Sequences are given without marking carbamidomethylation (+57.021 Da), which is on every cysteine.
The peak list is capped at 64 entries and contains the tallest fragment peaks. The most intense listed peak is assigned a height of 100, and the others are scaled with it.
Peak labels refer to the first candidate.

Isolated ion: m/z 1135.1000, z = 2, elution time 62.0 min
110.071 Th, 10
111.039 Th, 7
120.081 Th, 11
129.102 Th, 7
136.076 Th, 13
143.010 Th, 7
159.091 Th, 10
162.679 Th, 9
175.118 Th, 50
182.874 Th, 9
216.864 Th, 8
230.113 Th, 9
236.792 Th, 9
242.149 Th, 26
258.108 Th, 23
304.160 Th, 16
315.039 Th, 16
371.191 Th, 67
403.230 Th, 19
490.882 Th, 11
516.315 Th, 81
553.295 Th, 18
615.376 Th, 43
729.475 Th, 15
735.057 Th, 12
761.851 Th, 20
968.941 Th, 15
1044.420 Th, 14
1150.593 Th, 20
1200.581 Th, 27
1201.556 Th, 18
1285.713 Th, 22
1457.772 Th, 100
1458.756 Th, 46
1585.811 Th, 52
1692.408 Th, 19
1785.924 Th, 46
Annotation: 175.12 (y1); 304.16 (y2); 403.23 (y3); 516.32 (y4); 615.38 (y5); 1285.71 (y11); 1457.77 (y13); 1585.81 (y14); 1785.92 (y16); 242.15 (b2); 371.19 (b3); 1200.58 (b11); 553.30 (b5-H2O); 230.11 (int(QE-CO)); 258.11 (int(QE))
Rank 1: LQELSIQGDSENQVLVLVER [almost certain, 99%]
Monoisotopic mass: 2268.1961 Da | Mass error: -4.7 ppm | Matched intensity: 66% | Protein match: Arf-GAP with Rho-GAP domain, ANK repeat and PH domain-containing protein 1 (ARAP1, Q96P48) | Species: Homo sapiens | Measured neutral mass: 2268.185 Da | Stretches of unproven order: L1-Q2, S5-I6, G8-D9, S10-E11, N12-L15

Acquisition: Species: Homo sapiens. The digest was prepared with trypsin. Acquired with HCD fragmentation.